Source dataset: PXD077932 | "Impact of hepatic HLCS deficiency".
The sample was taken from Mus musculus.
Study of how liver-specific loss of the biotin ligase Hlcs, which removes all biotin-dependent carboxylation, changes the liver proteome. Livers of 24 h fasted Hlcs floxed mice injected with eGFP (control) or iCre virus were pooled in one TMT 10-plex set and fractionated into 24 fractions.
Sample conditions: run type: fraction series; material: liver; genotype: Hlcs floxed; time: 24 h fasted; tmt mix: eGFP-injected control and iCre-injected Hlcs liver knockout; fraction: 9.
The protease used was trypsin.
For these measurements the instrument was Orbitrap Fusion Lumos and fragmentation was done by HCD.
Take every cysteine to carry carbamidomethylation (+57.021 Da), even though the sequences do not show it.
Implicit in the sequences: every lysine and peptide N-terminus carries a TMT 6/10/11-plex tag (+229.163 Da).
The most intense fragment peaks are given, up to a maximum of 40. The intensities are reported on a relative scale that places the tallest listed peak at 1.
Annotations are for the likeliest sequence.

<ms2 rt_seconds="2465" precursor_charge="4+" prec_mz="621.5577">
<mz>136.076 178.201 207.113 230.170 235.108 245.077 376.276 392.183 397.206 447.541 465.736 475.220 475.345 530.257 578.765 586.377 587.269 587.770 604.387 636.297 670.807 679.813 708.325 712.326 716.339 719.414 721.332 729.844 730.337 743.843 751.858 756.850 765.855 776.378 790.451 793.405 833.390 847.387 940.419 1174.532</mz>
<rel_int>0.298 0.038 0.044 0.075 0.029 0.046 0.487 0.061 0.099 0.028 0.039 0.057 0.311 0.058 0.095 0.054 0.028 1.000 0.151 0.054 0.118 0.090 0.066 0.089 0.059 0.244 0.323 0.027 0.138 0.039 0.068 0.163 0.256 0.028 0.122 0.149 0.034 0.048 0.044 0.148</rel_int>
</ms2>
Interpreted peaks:
ion	m/z
y1	376.276
y2	475.345
y3	604.387
y4	719.414
y5	790.451
b4	793.405
b4^2	397.206
b5^2	465.736
b6^2	530.257
b7	1174.532
b7^2	587.770
b7^3	392.183
b8^2	636.297
b9^2	679.813
b10^2	730.337
b11^2	765.855
b12^2	847.387
b14^2	940.419
y3-H2O	586.377
b4-NH3	776.378
b7-H2O^2	578.765
b9-H2O^2	670.807
b10-H2O^2	721.332
b11-H2O^2	756.850
int. AY-CO	207.113
int. AY	235.108
int. ED	245.077
immonium Y	136.076
tag ion	230.170
ID: YREDHEDPSTAYADEVK, probability 0.99
Calculated mass: 2482.2018 Da
Precursor error: -0.0 ppm
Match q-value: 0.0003
Neutral mass: 2482.202 Da
Order taken from the database: Y1-D4